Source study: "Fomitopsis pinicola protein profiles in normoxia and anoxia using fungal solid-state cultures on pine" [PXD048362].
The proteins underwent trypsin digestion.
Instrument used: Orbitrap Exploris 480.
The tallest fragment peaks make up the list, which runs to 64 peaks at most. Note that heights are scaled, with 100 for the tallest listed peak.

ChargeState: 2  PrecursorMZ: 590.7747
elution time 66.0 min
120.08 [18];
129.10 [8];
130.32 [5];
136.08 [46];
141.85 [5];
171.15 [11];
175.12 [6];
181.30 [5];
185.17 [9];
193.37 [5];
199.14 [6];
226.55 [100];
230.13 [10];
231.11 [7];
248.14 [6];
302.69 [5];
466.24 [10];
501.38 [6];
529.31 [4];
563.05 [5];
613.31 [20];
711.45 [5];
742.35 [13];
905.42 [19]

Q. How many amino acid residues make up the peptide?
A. A total of 9 residues.

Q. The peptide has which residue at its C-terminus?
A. It is arginine (R).

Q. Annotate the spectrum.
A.
136.08,imm Y
613.31,y5+
905.42,y7+
120.08,imm F
742.35,y6+
466.24,y4+
175.12,y1+
248.14,a2+

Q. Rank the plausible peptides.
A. QFYEFGSFR
Certainty: 99%

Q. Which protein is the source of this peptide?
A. Beta-mannosidase B (FOMPIDRAFT_63148, S8F6W3, Fomitopsis schrenkii), residues 684 to 692.

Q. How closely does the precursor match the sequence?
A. The error is -0.1 ppm, given a calculated m/z of 590.7747.

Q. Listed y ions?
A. y1, y4, y5, y6 and y7.